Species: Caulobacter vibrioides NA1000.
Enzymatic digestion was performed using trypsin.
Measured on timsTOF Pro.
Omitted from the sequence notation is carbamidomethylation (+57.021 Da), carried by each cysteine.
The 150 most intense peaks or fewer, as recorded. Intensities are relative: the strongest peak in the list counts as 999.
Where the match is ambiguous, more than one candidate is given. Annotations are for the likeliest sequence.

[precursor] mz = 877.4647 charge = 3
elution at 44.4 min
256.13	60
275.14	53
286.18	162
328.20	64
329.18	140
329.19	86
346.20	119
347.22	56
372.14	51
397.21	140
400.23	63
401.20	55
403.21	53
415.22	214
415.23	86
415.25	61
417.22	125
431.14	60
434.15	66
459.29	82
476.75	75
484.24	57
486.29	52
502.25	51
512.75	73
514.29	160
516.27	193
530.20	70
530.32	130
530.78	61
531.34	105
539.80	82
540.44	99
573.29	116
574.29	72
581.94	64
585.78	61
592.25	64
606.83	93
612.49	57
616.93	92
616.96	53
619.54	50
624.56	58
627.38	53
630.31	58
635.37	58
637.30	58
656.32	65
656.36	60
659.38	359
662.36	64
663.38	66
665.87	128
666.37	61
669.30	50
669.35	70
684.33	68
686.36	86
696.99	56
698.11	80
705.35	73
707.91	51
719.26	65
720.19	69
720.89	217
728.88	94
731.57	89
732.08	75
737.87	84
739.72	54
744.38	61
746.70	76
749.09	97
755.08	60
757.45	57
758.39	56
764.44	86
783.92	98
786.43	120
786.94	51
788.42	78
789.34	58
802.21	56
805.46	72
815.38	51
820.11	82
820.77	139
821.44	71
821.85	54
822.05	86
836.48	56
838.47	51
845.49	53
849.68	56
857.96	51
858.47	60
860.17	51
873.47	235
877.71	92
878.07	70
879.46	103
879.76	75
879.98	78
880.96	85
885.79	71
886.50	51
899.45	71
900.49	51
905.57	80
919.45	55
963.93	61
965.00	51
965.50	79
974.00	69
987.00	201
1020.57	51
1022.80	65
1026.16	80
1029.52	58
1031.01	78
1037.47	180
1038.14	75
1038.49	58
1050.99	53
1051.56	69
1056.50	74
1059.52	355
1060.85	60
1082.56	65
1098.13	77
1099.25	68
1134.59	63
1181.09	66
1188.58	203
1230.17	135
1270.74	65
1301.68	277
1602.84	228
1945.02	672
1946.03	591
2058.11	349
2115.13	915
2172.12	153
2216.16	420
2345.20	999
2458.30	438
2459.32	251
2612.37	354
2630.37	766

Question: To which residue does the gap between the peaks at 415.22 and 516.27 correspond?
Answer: They sit 101.05 apart, and that matches threonine (T) (residue mass 101.05).

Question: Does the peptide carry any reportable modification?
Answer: No.

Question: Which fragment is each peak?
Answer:
mz,ion
346.20,y3
459.29,y4
530.32,y5
659.38,y6
873.47,y8
1059.52,y10
1188.58,y11
1301.68,y12
857.96,y16(2+)
1945.02,y18
2058.11,y19
2115.13,y20
2216.16,y21
2345.20,y22
2458.30,y23
286.18,b3
415.22,b4
516.27,b5
573.29,b6
686.36,b7
786.43,b15(2+)
879.46,b17(2+)
2172.12,b21
328.20,y3-18
329.18,y3-17
585.78,y11-18(2+)
1020.57,y19-18(2+)
397.21,b4-18
656.36,b13-18(2+)
1134.59,b22-17(2+)
2630.37,parent
401.20,internal IETG
431.14,internal EGED
574.29,b6 iso1
786.94,b15(2+) iso1
1946.03,y18 iso1
2459.32,y23 iso1

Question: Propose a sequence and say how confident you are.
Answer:
  TAIETGITELKTALEGEDVEAIQAK, confident

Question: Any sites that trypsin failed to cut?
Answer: 1 found, after K11.

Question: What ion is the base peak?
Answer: m/z 2345.20 = y22; the last 22 residues (ETGITELKTALEGEDVEAIQAK), charge 1+.

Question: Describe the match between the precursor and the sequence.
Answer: Error +0.9 ppm vs. calculated m/z 877.4639.